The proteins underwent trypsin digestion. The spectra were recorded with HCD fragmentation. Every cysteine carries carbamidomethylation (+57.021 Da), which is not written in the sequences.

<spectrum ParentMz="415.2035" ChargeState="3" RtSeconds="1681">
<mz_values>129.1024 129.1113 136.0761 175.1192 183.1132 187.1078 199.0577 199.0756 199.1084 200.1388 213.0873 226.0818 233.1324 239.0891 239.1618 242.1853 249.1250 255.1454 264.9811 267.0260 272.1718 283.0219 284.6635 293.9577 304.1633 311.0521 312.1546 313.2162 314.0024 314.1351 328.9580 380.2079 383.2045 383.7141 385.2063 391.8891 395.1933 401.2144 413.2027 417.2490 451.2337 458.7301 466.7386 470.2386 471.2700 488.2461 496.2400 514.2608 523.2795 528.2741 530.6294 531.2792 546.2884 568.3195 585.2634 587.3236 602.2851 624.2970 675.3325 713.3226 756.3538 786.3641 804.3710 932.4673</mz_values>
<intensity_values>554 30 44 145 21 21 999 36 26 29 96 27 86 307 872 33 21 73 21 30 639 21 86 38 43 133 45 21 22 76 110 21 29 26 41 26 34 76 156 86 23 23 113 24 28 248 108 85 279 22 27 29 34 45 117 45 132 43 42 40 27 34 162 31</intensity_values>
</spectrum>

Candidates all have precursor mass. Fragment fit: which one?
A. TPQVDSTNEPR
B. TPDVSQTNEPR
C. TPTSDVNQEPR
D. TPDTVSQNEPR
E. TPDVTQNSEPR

(E)

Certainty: high, 99%
Explained peaks: 272.1718 y2, 488.2461 y4, 413.2027 b4, 175.1192 y1, 602.2851 y5, 585.2634 y5-NH3, 496.2400 b5-H2O, 314.1351 b3, 401.2144 y3, 255.1454 y2-NH3, 312.1546 internal PDV, 624.2970 b6-H2O, 385.2063 a4, 713.3226 y6-NH3, 395.1933 b4-H2O, 383.2045 y3-H2O, 756.3538 b7, 199.1084 b2, 470.2386 y4-H2O